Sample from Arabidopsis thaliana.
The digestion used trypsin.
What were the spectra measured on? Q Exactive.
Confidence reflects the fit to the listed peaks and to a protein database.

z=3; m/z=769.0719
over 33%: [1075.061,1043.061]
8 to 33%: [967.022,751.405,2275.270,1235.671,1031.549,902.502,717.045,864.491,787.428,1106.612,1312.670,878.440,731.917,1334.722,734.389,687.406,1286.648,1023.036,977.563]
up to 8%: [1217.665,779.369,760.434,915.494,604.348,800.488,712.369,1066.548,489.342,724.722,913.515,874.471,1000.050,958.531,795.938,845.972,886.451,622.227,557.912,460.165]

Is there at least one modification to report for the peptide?
Yes, modified as follows: oxidation on M15.

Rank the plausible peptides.
GVSEENVQKVEELIM(ox)DTLKK (99%)

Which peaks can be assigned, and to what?
  1075.06 y18^2+
  1043.06 y18-64^2+
  967.02 y16^2+
  751.41 y6
  1235.67 y10
  1031.55 y17^2+
  902.50 y15^2+
  717.05 y18^3+
  864.49 y7
  787.43 y13-17^2+
  1106.61 y9
  731.92 y12^2+
  1334.72 y11
  687.41 y6-64
  1023.04 y17-17^2+
  977.56 y8
  800.49 y7-64
  1066.55 y18-17^2+
  489.34 y4
  795.94 y13^2+